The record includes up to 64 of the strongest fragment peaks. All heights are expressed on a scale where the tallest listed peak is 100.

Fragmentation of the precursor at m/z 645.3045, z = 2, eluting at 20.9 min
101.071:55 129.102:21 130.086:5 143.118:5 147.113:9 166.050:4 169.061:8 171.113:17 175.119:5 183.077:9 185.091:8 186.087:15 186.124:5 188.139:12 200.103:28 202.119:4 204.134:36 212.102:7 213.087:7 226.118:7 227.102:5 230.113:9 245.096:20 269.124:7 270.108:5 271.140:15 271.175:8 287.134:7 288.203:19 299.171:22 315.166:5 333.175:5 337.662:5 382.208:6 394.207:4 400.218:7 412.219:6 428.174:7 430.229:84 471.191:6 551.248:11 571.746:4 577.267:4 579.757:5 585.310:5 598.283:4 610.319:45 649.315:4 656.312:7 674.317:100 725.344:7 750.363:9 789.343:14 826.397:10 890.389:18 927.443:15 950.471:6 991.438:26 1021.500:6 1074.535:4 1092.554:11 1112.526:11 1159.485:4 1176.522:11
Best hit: IGQTTDPM[Oxidation]PEGK
Probability correct: 0.99
Lower-ranked matches: none close
Elemental formula: C53H88N14O21S
Calculated mass: 1288.5969 Da
Peak annotations: 147.113 = y1 +K, 204.134 = y2 +G, 333.175 = y3 +E, 430.229 = y4 +P, 577.267 = y5 +M[Oxidation], 674.317 = y6 +P, 337.662 = y6^2, 789.343 = y7 +D, 890.389 = y8 +T, 991.438 = y9 +T, 1176.522 = y11 +GQ, 171.113 = b2 +IG, 299.171 = b3 +Q, 400.218 = b4 +T, 129.102 = y1-H2O, 130.086 = y1-NH3, 186.124 = y2-H2O, 315.166 = y3-H2O, 412.219 = y4-H2O, 610.319 = y6-CH4SO, 656.312 = y6-H2O, 725.344 = y7-CH4SO, 826.397 = y8-CH4SO, 927.443 = y9-CH4SO, 551.248 = y10-H2O^2, 1112.526 = y11-CH4SO, 1159.485 = y11-NH3, 579.757 = y11-H2O^2, 382.208 = b4-H2O, 598.283 = b6-H2O, 143.118 = a2, 271.175 = a3, 185.091 = internal DP-CO, 186.087 = internal GQ, 202.119 = internal QT-CO, 212.102 = internal QT-H2O, 213.087 = internal DP, 227.102 = internal PE, 230.113 = internal QT, 245.096 = internal PM[Oxidation], 269.124 = internal GQT-H2O, 287.134 = internal GQT, 471.191 = internal PM[Oxidation]PE, 101.071 = Q immonium

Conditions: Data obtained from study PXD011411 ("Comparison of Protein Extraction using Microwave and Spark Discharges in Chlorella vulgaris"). Sampled organism(s): Chlorella vulgaris. The study compares protein extraction from the green alga Chlorella vulgaris by classical microwave treatment and by a self-developed spark discharge (plasma), and looks at protein modifications to judge which method is gentler. Proteins were recovered from the supernatant and the pellet, processed either directly after treatment or after 2 h incubation on ice. Sample conditions: material: whole cells; treatment: spark discharge; extract: pellet; time: directly processed. Proteins were subjected to digestion with trypsin. Fragmentation: HCD; instrument: Q Exactive.